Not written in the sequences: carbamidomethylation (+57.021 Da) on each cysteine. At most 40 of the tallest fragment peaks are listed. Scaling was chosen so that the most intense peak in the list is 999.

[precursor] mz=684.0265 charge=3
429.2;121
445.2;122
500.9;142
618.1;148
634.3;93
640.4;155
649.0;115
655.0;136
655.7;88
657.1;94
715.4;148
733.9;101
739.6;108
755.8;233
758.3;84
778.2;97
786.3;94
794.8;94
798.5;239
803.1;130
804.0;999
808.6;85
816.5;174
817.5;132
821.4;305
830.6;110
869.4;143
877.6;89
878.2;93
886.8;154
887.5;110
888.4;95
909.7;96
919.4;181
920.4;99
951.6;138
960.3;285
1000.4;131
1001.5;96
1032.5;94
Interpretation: DYLGQTKIIMATNRPDTL
Match confidence: almost certain, 99%
Calculated mass: 2049.0565 Da
Error: +0.6 ppm
Bonds covered: 9 of 17
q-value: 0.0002
Protein match: Probable 26S proteasome subunit rpt4 (rpt4, O74445)
Residues: 267-284
Residues the ladder does not order: D1-Y2, L3-I8, N13-R14, P15-D16
Assignments:
  445.2 y4
  715.4 y6
  816.5 y7
  887.5 y8
  886.8 y16^2
  919.4 b8
  1032.5 b9
  618.1 b11^2
  909.7 b16^2
  960.3 b17^2
  821.4 y15-H2O^2 or y15-NH3^2
  920.4 b8 M+1

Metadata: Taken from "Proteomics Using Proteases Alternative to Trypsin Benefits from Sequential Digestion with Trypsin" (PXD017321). Organism of origin: Schizosaccharomyces pombe OY26. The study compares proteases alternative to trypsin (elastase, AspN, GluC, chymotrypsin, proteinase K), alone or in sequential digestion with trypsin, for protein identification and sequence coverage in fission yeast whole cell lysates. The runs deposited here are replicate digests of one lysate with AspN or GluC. Sample conditions: strain: oy26; material: whole cell lysate; extract: in-gel digest with AspN. The digest was prepared with Asp-N. Spectra were acquired by CID fragmentation; the instrument was LTQ Orbitrap Elite. Fragment tolerance: 0.5 m/z.